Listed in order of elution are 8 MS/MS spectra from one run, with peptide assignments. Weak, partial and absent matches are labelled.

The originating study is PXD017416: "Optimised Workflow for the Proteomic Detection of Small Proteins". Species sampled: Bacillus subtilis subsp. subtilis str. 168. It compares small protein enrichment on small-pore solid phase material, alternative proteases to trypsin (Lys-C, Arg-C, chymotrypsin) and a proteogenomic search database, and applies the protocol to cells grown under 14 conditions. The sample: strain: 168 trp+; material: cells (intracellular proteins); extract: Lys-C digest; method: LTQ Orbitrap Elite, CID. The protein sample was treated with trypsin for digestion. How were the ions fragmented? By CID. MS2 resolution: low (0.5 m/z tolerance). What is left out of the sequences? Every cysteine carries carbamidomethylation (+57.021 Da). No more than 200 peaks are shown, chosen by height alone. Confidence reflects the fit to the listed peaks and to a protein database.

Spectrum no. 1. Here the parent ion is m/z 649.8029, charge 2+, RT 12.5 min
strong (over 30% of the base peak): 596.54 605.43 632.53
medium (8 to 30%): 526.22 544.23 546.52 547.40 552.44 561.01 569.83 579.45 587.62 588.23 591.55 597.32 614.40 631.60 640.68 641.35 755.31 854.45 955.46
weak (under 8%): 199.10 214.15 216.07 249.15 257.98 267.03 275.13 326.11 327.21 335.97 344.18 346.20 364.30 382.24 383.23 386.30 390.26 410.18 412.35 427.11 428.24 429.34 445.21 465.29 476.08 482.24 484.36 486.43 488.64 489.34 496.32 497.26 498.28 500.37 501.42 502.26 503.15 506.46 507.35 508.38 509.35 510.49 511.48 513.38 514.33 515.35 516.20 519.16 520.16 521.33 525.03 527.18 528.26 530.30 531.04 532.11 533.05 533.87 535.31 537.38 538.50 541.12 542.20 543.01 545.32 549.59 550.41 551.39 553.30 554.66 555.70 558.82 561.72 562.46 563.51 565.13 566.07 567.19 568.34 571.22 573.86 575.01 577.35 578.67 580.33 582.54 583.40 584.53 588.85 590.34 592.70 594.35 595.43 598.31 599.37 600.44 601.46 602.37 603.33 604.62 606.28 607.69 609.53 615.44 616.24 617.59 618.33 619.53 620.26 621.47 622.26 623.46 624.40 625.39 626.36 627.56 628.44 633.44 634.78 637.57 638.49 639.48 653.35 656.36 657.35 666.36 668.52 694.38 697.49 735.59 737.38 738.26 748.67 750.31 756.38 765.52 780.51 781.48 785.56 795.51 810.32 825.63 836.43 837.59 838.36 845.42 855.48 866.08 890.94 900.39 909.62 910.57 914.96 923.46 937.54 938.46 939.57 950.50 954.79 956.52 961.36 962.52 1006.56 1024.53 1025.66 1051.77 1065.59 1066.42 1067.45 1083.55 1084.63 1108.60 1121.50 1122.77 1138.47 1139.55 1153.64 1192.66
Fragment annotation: 519.16 is y5, 656.36 is y6 +H, 755.31 is y7 +V, 854.45 is y8 +V, 955.46 is y9 +T, 1083.55 is y10 +Q, 344.18 is b3 +TNQ, 445.21 is b4 +T, 544.23 is b5 +V, 780.51 is b7 +VH, 1024.53 is b9 +ED, 1138.47 is b10 +N, 569.83 is b10 2+, 605.43 is b11 2+ +A, 738.26 is y7-NH3, 938.46 is y9-NH3, 326.11 is b3-H2O, 427.11 is b4-H2O, 428.24 is b4-NH3, 526.22 is b5-H2O, 625.39 is b6-H2O, 1121.50 is b10-NH3, 596.54 is b11-H2O 2+, 640.68 is p-H2O 2+, 429.34 is b4-NH3 M+1, 545.32 is b5 M+1, 756.38 is y7 M+1, 781.48 is b7 M+1, 855.48 is y8 M+1, 939.57 is y9-NH3 M+1, 956.52 is y9 M+1, 1025.66 is b9 M+1, 1084.63 is y10 M+1, 1139.55 is b10 M+1
Assignment: TNQTVVHEDNAA (confidence 0.99)
Modifications: none | Precursor error: +1.1 ppm | Taxon: Bacillus subtilis | Order not shown by the fragments: T1-N2, E8-D9

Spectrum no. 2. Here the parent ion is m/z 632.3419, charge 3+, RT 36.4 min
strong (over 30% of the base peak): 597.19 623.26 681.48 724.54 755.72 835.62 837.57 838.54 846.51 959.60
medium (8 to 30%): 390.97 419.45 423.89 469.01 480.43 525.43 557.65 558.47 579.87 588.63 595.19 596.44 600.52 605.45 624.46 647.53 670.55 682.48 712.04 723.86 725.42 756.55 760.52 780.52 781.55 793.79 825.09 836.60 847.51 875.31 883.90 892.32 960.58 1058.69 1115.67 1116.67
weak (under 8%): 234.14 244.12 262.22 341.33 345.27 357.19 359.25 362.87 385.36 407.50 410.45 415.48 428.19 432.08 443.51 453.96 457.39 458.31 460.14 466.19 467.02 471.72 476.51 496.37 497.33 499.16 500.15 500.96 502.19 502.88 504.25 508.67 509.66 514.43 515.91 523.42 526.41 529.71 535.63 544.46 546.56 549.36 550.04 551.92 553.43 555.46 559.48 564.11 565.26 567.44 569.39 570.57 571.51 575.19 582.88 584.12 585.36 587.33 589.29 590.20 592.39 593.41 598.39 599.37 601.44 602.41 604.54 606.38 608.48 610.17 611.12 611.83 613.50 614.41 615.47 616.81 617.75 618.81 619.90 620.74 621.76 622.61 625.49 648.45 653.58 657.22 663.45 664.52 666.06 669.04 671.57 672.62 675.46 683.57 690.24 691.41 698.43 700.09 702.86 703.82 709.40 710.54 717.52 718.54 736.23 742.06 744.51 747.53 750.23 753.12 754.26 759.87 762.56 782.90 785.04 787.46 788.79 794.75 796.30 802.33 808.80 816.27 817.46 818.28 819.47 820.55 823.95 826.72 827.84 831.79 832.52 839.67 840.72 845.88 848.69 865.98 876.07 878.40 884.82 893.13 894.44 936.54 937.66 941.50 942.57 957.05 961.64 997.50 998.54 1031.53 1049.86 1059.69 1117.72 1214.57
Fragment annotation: no ion series assigned
Assignment: unknown

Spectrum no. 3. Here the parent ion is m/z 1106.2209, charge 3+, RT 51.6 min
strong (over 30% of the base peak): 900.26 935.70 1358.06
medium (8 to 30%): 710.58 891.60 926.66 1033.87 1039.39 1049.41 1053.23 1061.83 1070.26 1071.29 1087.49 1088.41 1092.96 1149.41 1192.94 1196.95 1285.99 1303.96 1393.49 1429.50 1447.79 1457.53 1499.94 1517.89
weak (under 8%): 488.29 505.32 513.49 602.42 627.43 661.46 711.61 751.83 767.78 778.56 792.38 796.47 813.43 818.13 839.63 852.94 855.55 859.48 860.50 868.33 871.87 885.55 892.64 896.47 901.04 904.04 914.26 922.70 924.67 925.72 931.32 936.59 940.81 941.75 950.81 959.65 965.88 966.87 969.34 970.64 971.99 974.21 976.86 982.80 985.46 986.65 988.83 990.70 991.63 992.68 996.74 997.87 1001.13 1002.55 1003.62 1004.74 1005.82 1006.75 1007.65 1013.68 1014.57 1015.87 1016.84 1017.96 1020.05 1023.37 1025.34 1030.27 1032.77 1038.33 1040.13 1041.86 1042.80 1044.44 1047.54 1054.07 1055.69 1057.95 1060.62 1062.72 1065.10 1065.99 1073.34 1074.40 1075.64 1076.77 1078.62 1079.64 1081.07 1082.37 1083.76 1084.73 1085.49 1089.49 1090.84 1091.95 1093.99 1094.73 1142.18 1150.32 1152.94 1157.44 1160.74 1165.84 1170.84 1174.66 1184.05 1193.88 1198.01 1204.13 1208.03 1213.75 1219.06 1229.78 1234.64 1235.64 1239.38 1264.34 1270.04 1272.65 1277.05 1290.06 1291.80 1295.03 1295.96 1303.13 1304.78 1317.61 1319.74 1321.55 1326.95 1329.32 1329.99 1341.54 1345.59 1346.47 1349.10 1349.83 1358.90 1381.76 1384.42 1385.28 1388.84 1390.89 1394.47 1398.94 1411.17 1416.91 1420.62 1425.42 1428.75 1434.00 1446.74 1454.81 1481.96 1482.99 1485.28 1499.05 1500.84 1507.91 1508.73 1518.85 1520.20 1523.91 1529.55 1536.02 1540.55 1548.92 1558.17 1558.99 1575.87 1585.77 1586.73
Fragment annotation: 710.58 is y6, 900.26 is y15 2+, 935.70 is y16 2+ +A, 1049.41 is y18 2+ +NL, 1092.96 is y19 2+ +S, 1149.41 is y20 2+ +L, 1192.94 is y21 2+ +S, 1285.99 is y22 2+ +W, 1358.06 is y24 2+ +GS, 1393.49 is y25 2+ +A, 1429.50 is y26 2+ +A, 1457.53 is y27 2+ +G, 1446.74 is b15, 1517.89 is b16 +A, 1303.96 is b25 2+, 891.60 is y15-H2O 2+, 711.61 is y6 M+1, 1518.85 is b16 M+1
Assignment: SITTGAAGSWSLSNLAPRM(ox)LQ(deam)GNFEPGFYVK (confidence 0.30); else SITTGAAGSWSLSNLAPRM(ox)LQGN(deam)FEPGFYVK (confidence 0.25); else SITTGAAGSWSLSNLAPRM(ox)LQGNFEPGFYVK via the M+1 peak (confidence 0.20); else SITTGAAGSWSLSN(deam)LAPRM(ox)LQGNFEPGFYVK (confidence 0.15)
Taxon: Bacillus subtilis

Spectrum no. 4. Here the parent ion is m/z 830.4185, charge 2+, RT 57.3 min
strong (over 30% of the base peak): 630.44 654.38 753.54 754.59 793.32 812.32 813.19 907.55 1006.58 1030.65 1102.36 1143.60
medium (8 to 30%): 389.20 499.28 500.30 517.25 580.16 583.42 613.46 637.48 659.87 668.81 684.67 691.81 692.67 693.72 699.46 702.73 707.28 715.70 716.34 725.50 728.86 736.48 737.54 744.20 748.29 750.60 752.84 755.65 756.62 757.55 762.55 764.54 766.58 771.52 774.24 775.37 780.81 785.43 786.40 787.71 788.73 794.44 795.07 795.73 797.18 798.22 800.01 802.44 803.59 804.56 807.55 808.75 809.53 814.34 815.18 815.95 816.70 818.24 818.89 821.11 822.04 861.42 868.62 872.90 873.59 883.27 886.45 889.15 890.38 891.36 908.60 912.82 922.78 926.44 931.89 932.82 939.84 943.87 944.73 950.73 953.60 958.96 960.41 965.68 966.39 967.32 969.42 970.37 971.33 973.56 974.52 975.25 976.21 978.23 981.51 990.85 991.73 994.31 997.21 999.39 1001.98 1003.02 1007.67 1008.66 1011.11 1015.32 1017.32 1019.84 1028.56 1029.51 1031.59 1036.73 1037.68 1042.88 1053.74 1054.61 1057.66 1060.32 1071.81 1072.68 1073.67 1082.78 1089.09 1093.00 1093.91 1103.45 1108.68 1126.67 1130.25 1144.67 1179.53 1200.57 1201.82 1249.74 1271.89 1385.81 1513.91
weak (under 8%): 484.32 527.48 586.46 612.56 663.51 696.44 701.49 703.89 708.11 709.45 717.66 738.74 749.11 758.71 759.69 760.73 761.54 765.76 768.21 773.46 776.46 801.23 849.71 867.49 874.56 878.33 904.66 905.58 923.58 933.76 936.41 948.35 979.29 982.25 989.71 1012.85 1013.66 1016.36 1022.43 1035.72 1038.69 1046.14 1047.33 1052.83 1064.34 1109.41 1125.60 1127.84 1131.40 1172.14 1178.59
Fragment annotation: 389.20 is y3 +NQQ, 517.25 is y4 +Q, 630.44 is y5 +I, 793.32 is y6 +Y, 907.55 is y7 +N, 1006.58 is y8 +V, 1249.74 is y11 +GDA, 583.42 is b6, 654.38 is b7 +A, 753.54 is b8 +V, 867.49 is b9 +N, 1030.65 is b10 +Y, 1143.60 is b11 +I, 1385.81 is b13 +QN, 1513.91 is b14 +Q, 499.28 is y4-H2O, 500.30 is y4-NH3, 1125.60 is b11-H2O, 1126.67 is b11-NH3, 754.59 is b8 M+1, 794.44 is y6 M+1, 908.60 is y7 M+1, 1007.67 is y8 M+1, 1031.59 is b10 M+1, 1127.84 is b11-NH3 M+1, 1144.67 is b11 M+1
Assignment: (+26)-IATVGDAVNYIQNQQ (confidence 0.85); else another sequence or form (confidence 0.15)
Modifications: an acetaldehyde adduct on the N-terminus | Precursor error: -2.4 ppm | Taxon: Bacillus subtilis | Order not shown by the fragments: I1-V4, G5-D6

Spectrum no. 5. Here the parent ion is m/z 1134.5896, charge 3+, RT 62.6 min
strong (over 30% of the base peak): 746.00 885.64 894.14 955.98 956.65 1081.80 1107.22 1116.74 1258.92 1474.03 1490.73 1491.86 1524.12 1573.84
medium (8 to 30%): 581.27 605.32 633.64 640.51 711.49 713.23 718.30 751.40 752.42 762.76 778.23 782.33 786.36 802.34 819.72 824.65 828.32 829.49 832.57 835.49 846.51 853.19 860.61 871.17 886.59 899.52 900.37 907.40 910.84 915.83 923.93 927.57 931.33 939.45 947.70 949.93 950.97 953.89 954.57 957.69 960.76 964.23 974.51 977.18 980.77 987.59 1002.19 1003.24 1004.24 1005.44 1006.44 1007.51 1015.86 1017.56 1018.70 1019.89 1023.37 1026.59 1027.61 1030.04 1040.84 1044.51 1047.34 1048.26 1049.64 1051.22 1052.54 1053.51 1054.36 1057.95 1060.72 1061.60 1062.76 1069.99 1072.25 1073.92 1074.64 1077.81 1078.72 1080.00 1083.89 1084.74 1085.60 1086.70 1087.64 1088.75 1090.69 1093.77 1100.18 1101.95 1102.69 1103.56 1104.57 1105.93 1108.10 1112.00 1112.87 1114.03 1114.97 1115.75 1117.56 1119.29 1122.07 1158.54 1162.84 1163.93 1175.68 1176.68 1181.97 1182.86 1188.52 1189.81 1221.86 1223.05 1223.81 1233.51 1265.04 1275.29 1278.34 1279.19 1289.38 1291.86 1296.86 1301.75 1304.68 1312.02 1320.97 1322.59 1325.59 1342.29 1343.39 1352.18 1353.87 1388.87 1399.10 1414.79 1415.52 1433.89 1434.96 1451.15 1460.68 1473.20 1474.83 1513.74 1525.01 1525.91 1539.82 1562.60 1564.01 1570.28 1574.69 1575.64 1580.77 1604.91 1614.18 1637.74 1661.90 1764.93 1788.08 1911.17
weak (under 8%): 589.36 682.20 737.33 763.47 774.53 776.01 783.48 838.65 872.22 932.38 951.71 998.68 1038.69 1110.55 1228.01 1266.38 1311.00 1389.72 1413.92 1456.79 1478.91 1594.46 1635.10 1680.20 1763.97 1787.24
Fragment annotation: 605.32 is y5, 718.30 is y6 +I, 846.51 is y7 +Q, 1074.64 is y9 +DI, 1175.68 is y10 +T, 1322.59 is y11 +F, 1490.73 is y13 +PA, 746.00 is y13 2+, 1763.97 is y15 +CI, 1102.69 is y19 2+, 1258.92 is y23 2+, 1524.12 is y28 2+, 885.64 is b9, 956.65 is b10 +A, 1296.86 is b14, 819.72 is b17 2+ +DLI, 899.52 is b18 2+ +C, 1911.17 is b19 +I, 955.98 is b19 2+, 1221.86 is b24 2+, 1278.34 is b25 2+ +I, 1342.29 is b26 2+ +Q, 1399.10 is b27 2+ +I, 1614.18 is b31 2+, 886.59 is b9 M+1, 957.69 is b10 M+1, 1176.68 is y10 M+1, 1491.86 is y13 M+1
Assignment: AVAIARGFVAPSGVDLICIPAFTDIQIDGEER via the M+1 peak (confidence 0.90)
Modifications: only the fixed ones | Taxon: Bacillus subtilis | Order not shown by the fragments: A1-I4, A5-V9, P11-G13, D15-I17, P20-A21, D28-E31

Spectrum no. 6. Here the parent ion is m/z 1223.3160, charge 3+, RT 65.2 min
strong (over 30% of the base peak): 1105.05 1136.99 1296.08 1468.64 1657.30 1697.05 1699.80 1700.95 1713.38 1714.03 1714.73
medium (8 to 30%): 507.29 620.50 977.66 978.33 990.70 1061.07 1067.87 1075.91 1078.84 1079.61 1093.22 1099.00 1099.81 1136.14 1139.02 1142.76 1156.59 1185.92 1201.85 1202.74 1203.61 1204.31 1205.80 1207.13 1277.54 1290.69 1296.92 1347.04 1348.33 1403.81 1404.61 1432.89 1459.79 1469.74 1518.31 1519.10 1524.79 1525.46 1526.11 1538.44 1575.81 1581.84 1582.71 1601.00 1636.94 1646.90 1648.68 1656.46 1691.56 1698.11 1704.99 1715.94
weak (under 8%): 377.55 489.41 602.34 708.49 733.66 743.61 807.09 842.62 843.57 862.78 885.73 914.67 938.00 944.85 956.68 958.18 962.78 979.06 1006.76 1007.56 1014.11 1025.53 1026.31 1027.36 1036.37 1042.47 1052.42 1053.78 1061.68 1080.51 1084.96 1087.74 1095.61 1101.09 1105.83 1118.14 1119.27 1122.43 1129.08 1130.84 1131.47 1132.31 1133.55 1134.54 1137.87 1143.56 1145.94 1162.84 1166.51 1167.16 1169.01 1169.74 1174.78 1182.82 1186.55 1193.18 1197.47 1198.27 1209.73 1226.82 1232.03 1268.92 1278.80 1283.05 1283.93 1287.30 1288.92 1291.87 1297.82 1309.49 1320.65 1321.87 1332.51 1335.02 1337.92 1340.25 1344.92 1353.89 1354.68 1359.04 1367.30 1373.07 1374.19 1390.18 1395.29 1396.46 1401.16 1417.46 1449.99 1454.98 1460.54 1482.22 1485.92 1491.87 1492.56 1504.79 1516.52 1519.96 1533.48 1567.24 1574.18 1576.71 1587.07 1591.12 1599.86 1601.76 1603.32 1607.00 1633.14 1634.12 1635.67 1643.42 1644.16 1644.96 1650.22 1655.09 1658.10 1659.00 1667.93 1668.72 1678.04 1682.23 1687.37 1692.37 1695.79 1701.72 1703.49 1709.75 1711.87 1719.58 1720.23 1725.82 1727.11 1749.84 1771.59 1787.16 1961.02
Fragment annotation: 977.66 is y18 2+, 1201.85 is y22 2+, 1296.08 is y24 2+ +ST, 1403.81 is y26 2+ +TD, 1468.64 is y27 2+ +E, 1524.79 is y28 2+ +I, 507.29 is b4, 1714.73 is b15, 1156.59 is b20 2+, 1656.46 is b30 2+, 1105.05 is b30 3+, 1713.38 is b31 2+ +I, 1636.94 is y30-H2O 2+, 1581.84 is b14-H2O or y29 2+
Assignment: (+26)-IHTELIETDSTGLYDALREQVSRFSGGPVIIPK (confidence 0.35); else another sequence or form (confidence 0.65)

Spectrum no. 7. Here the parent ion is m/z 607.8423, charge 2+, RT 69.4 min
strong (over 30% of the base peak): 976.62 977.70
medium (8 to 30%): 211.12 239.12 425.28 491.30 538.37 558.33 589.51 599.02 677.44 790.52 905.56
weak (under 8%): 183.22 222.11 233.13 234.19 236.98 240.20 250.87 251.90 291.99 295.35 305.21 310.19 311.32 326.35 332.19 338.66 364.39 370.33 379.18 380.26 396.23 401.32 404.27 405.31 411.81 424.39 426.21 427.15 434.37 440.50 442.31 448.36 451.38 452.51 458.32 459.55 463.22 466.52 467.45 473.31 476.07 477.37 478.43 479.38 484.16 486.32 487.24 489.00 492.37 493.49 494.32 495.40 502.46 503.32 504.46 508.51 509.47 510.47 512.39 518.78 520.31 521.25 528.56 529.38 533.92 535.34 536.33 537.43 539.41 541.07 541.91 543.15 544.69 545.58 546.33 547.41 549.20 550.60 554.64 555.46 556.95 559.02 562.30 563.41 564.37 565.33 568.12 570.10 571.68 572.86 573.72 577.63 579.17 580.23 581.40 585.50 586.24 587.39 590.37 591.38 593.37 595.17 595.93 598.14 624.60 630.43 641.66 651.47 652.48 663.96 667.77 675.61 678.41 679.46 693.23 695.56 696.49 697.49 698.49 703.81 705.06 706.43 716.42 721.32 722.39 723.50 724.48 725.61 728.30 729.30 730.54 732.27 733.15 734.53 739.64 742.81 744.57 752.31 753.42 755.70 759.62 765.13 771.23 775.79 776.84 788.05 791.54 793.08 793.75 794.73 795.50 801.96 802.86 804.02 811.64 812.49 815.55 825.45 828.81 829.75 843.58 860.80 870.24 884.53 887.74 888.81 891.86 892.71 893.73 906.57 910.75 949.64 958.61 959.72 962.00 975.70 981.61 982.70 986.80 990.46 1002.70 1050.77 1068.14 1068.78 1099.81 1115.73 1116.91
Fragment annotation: 234.19 is y2 +SK, 305.21 is y3 +A, 404.27 is y4 +V, 491.30 is y5 +S, 677.44 is y6 +W, 790.52 is y7 +L, 905.56 is y8 +D, 976.62 is y9 +A, 239.12 is b2 +(+26)-VL, 310.19 is b3 +A, 425.28 is b4 +D, 538.37 is b5 +L, 724.48 is b6 +W, 981.61 is b9 +SVA, 211.12 is a2, 510.47 is a5, 696.49 is a6, 599.02 is p-H2O 2+, 405.31 is y4 M+1, 426.21 is b4 M+1, 492.37 is y5 M+1, 539.41 is b5 M+1, 678.41 is y6 M+1, 725.61 is b6 M+1, 791.54 is y7 M+1, 906.57 is y8 M+1, 977.70 is y9 M+1, 982.70 is b9 M+1
Assignment: (+26)-VLADLWSVASK (confidence 0.70); else another sequence or form (confidence 0.30)

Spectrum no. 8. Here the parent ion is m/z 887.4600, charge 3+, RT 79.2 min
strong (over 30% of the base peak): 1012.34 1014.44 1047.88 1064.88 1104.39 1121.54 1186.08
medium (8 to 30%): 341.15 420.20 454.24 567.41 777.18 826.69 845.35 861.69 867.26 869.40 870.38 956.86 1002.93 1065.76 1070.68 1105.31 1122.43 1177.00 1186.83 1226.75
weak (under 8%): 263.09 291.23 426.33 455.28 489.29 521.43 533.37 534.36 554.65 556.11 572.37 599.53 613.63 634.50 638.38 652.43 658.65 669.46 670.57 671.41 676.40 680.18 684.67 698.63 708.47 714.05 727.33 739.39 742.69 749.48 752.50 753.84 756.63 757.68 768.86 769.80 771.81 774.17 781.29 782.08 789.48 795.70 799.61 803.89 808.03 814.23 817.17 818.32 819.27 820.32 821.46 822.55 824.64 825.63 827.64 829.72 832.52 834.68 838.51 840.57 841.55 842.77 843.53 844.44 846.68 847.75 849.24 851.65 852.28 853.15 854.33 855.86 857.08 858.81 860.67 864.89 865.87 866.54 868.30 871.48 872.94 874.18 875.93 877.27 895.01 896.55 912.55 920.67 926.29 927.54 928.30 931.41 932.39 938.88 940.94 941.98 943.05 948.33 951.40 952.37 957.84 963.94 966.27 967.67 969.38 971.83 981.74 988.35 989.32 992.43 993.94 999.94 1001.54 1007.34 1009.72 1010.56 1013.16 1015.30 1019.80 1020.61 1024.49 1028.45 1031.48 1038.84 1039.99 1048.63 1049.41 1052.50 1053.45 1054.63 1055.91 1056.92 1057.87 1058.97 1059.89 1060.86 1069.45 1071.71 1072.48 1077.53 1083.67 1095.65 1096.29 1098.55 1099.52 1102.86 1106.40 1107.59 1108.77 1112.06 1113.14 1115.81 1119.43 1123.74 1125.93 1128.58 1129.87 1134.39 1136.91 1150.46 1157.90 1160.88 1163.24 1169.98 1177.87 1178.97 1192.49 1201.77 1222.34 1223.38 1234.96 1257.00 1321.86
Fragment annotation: 599.53 is y5, 1070.68 is y10, 1226.75 is y12 +GV, 777.18 is y15 2+ +NVL, 956.86 is y18 2+ +FIV, 1014.44 is y19 2+ +D, 1064.88 is y20 2+ +T, 1121.54 is y21 2+ +L, 1186.08 is y22 2+ +E, 845.35 is y23 3+ +Y, 291.23 is b2 +(+26)-TY, 420.20 is b3 +E, 533.37 is b4 +L, 634.50 is b5 +T, 749.48 is b6 +D, 896.55 is b7 +F, 1177.00 is y22-H2O 2+, 826.69 is y8 or y16 2+, 1071.71 is y10 M+1
Assignment: (+26)-TYELTDFIVNVLGVEDVGATLHTK (confidence 0.80); else another sequence or form (confidence 0.20)